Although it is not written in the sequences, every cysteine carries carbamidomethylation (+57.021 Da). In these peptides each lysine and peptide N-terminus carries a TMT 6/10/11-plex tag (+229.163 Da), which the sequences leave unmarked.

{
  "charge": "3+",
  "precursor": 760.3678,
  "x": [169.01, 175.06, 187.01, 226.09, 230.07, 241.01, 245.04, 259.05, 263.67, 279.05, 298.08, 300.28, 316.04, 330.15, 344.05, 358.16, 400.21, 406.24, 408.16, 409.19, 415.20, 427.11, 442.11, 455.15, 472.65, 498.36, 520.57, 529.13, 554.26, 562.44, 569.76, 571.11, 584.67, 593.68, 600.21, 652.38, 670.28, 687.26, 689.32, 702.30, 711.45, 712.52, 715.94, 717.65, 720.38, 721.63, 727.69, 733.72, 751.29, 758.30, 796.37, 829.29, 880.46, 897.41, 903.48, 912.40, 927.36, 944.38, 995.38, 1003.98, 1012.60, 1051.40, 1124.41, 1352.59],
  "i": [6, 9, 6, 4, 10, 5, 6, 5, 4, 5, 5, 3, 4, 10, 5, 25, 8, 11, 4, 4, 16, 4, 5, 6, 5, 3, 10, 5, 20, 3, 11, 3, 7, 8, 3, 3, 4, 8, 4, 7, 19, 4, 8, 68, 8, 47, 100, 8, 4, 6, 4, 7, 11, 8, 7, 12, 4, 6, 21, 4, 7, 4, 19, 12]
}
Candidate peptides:
1. QPVYYDELDAASSS[Phospho]LRR 40%
2. QPVYYDELDAASS[Phospho]SLRR 40%
3. QPVYYDELDAAS[Phospho]SSLRR 15%
Observed mass: 2278.082 Da
Marked peaks (first sequence): 175.06 [y1], 330.15 [a1], 344.05 [y6-H3PO4++], 358.16 [b1], 415.20 [y8-H3PO4++], 472.65 [y9-H3PO4++], 554.26 [b3], 593.68 [y11-H3PO4++], 600.21 [y5-H3PO4], 687.26 [y6-H3PO4], 689.32 [a4], 727.69 [precursor-H3PO4+++], 758.30 [y7-H3PO4], 880.46 [b5], 912.40 [y16-H3PO4++], 927.36 [y8], 944.38 [y9-H3PO4], 995.38 [b6], 1003.98 [b16-H3PO4++], 1124.41 [b7], 1352.59 [b9]

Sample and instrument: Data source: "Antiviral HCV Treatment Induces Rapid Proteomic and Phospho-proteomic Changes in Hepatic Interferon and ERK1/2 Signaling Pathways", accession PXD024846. Source organism: Homo sapiens. The sample: material: liver biopsy; clinical group: chronic hepatitis C virus infection; treatment: before and after direct-acting antiviral therapy mixed in TMT plex. Recorded on Orbitrap Fusion. Fragment masses are of low resolution, good to about 0.5 m/z.